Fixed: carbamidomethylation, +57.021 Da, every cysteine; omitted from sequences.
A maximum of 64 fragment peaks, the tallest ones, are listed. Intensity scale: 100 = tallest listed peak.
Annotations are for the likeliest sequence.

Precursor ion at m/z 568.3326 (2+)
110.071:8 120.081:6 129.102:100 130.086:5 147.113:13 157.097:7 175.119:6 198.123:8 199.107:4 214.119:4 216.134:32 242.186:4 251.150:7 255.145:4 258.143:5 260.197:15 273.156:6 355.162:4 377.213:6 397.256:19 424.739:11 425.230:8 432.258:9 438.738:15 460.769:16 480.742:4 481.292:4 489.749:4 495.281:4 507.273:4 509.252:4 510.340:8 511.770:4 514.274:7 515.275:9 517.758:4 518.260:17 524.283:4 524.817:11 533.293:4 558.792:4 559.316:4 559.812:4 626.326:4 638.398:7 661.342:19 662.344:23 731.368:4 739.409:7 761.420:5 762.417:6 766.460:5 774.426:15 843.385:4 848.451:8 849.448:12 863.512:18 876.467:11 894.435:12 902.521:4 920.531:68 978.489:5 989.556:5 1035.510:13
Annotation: 129.102 y1-H2O+, 920.531 y8+, 216.134 b2+, 397.256 y3+, 863.512 y7+, 460.769 y8++, 260.197 y2+, 438.738 b8++, 147.113 y1+, 524.817 y9++, 876.467 b8+, 432.258 y7++, 110.071 immonium H, 510.340 y4+, 198.123 b2-H2O+, 251.150 int(IH), 739.409 b7+, 638.398 y5+, 273.156 b3+, 989.556 b9+, 130.086 y1-NH3+, 766.460 y6+, 255.145 b3-H2O+, 495.281 b9++, 242.186 y2-H2O+, 199.107 b2-NH3+, 626.326 b6+
First choice: SKGPQQIHLK
ID confidence: 99%
Mods: none | Molecular formula: C50H86N16O14 | Monoisotopic mass: 1134.6509 Da | Mass error: -0.3 ppm | Bonds covered: 9 of 9 | Order taken from the database: none

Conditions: Recorded for this sample: run type: standard. Peptides were fragmented with HCD. Sample: chemically synthesised peptides.